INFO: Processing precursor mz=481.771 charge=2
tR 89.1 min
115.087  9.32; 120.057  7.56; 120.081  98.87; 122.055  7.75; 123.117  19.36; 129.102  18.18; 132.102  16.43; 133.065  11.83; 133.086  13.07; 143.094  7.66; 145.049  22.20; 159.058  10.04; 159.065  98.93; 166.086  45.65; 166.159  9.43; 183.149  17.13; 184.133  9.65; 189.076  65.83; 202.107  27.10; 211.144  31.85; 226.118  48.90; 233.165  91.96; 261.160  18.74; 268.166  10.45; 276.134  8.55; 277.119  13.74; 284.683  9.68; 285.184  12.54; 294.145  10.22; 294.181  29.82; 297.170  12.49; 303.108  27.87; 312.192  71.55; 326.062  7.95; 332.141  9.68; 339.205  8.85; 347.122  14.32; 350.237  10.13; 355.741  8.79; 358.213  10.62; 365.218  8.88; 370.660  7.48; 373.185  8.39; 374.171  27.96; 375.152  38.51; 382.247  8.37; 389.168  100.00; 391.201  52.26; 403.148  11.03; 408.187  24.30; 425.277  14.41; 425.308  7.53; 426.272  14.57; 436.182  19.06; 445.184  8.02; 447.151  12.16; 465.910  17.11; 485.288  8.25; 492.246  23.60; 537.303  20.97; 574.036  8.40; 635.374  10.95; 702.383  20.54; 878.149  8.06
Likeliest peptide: FLPITPQF [confident, 99%]
Formula: C49H71N9O11; Calculated monoisotopic mass: 961.5273 Da; Intensity explained: 39%; Source protein: Carbamoyl-phosphate synthase [ammonia], mitochondrial (CPS1, P31327); Taxon: Homo sapiens; Order not shown by the fragments: F1-L2
Peak labels:
120.08 → imm. F
233.17 → a2
312.19 → int. PIT
391.20 → y3
166.09 → y1
294.18 → int. PIT-H2O
374.17 → y3-NH3
492.25 → y4
537.30 → int. PITPQ
702.38 → y6
261.16 → b2
425.28 → int. LPIT
277.12 → y2-NH3
358.21 → b3
294.15 → y2
276.13 → y2-H2O
373.19 → y3-H2O

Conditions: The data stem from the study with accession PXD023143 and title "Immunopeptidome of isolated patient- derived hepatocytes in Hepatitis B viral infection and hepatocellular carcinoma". Origin (species): Homo sapiens. The sample: extract: HLA-I bound peptides (immunoprecipitation). The peptides went into the measurement without being digested by a protease. These are HCD spectra acquired on Orbitrap Fusion Lumos.